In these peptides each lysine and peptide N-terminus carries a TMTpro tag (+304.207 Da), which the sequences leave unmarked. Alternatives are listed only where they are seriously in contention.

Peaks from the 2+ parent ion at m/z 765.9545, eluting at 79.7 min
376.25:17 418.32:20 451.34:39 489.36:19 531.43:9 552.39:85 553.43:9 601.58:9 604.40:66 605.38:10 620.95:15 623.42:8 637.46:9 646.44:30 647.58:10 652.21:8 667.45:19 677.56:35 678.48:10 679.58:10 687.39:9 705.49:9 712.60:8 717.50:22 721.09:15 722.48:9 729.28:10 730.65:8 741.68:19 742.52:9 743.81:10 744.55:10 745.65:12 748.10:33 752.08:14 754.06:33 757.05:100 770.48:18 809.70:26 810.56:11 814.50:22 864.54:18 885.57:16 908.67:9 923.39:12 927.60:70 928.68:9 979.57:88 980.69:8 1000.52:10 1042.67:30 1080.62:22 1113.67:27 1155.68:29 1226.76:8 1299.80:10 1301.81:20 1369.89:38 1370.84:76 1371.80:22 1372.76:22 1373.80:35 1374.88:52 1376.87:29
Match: AIDLFDTK, 99%
Calculated mass: 1529.8950 Da
Explained intensity: 45%
Backbone bonds with an ion: 7 of 7
From protein: GH08125p (Dmel\CG11808, Q7K1H5)
Protein positions: 126-133
Organism: Drosophila melanogaster
Measured neutral mass: 1529.894 Da
Residues whose order the peaks leave open: none
Identified fragments:
376.25 → b1
451.34 → y1
489.36 → b2
552.39 → y2
553.43 → y2 isotope
604.40 → b3
605.38 → b3 isotope
667.45 → y3
717.50 → b4
757.05 → precursor-18(2+)
814.50 → y4
864.54 → b5
927.60 → y5
928.68 → y5 isotope
979.57 → b6
980.69 → b6 isotope
1042.67 → y6
1080.62 → b7
1155.68 → y7

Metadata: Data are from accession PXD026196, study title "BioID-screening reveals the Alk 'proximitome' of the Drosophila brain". Origin (species): Drosophila melanogaster. The enzyme used for digestion was trypsin. Setup: Orbitrap Fusion Lumos, CID. MS2 resolution: low (0.5 m/z tolerance).